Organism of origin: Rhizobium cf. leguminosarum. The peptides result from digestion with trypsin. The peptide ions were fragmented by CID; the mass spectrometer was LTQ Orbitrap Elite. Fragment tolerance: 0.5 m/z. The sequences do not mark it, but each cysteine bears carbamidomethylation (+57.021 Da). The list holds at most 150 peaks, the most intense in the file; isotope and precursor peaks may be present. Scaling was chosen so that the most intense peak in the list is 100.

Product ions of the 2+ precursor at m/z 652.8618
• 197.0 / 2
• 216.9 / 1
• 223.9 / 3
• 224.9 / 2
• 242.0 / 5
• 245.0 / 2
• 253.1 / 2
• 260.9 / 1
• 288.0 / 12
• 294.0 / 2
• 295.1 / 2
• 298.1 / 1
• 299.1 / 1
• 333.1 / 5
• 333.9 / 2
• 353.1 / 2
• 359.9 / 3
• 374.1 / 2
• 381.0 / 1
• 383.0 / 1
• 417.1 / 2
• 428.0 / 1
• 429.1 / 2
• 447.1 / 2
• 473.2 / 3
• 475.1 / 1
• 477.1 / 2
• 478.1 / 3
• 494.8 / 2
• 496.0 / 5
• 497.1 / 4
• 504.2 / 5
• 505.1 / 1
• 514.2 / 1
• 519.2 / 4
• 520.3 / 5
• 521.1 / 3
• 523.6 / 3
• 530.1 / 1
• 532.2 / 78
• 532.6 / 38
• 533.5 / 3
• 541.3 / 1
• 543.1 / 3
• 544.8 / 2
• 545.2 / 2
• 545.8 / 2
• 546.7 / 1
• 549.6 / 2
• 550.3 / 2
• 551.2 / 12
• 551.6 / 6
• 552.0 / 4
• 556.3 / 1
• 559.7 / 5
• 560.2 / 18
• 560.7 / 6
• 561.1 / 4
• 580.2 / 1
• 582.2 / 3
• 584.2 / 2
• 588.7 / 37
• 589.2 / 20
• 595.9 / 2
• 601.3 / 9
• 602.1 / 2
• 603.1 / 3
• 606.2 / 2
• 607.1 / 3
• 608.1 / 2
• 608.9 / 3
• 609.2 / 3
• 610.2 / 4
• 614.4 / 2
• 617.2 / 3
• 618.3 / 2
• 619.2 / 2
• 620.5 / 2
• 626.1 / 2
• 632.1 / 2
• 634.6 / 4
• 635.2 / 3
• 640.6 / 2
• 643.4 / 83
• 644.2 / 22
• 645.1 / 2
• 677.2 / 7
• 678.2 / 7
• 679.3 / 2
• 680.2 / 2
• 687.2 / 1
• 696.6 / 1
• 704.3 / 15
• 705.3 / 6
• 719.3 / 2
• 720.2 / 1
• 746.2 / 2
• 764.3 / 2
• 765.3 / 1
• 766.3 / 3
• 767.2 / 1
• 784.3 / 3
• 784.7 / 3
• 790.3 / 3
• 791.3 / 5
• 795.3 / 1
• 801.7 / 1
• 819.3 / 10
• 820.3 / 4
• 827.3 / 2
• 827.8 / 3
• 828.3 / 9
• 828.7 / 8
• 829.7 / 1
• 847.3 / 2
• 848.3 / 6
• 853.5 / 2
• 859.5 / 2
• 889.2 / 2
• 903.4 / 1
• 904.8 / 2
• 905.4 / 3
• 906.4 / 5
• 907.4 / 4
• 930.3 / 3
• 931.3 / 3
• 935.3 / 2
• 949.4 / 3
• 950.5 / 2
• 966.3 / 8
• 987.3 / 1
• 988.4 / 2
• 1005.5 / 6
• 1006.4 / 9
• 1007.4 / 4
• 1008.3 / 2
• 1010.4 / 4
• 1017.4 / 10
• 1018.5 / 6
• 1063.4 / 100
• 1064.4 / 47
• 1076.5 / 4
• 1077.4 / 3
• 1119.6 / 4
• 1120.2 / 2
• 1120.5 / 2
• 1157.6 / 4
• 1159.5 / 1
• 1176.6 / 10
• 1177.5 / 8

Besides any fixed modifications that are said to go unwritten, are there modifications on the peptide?
No modifications to list.

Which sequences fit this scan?
KLPFDSLSELR [0.99]

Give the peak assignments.
242.0 b2, 288.0 y2, 504.2 y4, 505.1 y4 M+1, 532.2 y9^2+, 588.7 y10^2+, 601.3 b5, 602.1 b5 M+1, 617.2 y5, 643.4 prec-H2O^2+, 704.3 y6, 705.3 y6 M+1, 784.3 b7-NH3, 819.3 y7, 820.3 y7 M+1, 949.4 y8-NH3, 950.5 y8-NH3 M+1, 966.3 y8, 1017.4 b9, 1018.5 b9 M+1, 1063.4 y9, 1064.4 y9 M+1, 1176.6 y10, 1177.5 y10 M+1